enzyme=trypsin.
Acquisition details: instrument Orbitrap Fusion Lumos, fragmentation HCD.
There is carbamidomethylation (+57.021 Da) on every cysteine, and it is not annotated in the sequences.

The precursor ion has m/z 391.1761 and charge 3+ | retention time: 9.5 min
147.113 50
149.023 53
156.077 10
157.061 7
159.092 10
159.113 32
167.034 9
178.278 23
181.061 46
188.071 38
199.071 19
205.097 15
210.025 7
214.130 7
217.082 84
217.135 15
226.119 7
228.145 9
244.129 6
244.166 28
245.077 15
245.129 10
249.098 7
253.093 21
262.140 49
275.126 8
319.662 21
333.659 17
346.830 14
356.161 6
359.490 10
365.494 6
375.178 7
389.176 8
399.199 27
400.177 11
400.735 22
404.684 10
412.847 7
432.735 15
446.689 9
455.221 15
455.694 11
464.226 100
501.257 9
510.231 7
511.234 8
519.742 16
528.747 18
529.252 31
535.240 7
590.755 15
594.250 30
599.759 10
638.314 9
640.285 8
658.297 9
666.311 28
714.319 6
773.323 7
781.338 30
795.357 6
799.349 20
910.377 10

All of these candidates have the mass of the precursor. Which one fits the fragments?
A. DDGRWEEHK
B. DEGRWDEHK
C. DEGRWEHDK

Answer: C

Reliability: 99%
Peak annotations: {"y1": 147.113, "y2": 262.140, "y3": 399.199, "y5": 714.319, "y7++": 464.226, "y8++": 528.747, "b2": 245.077, "b6": 773.323, "b7": 910.377, "b7++": 455.694, "y2-H2O": 244.129, "y4-H2O": 510.231, "y7-H2O++": 455.221, "y8-H2O++": 519.742, "b7-H2O++": 446.689, "a2": 217.082, "internal EGRW": 529.252, "imm W": 159.092}